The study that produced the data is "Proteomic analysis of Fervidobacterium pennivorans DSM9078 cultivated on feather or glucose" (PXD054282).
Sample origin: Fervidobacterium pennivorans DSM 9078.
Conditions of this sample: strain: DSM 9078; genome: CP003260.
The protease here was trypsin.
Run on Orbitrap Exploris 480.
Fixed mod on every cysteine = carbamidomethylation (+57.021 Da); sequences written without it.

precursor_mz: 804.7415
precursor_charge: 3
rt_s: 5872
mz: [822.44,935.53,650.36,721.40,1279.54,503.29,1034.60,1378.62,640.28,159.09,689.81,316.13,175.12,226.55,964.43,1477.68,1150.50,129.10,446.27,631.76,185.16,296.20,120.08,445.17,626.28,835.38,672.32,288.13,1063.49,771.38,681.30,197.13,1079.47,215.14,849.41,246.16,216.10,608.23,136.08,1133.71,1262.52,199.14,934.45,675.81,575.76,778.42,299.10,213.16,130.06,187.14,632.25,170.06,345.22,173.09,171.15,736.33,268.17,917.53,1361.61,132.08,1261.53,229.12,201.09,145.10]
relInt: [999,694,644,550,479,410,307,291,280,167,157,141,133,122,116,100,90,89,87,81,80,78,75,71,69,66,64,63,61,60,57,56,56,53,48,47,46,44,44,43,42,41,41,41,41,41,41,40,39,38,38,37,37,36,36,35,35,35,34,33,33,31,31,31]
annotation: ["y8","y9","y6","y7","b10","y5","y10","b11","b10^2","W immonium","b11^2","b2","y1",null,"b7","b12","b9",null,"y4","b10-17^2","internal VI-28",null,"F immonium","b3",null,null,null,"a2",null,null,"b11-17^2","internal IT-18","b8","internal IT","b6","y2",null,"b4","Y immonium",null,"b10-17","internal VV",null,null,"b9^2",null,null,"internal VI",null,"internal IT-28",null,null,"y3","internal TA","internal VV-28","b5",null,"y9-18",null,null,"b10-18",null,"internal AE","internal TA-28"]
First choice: WEEYKLDDAEVVITAFGTVAR
Conf.: confident, 99%
Other contenders: none in contention
PTMs: none
Formula: C110H166N26O35
Monoisotopic mass: 2411.2009 Da
Precursor mass error: +0.7 ppm
Explained intensity: 86%
Source protein: 2-oxoacid:ferredoxin oxidoreductase, alpha subunit (Ferpe_0349, H9UAE7)
Protein positions: 241-261
Precursor neutral mass: 2411.203 Da
Stretches of unproven order: W1-E2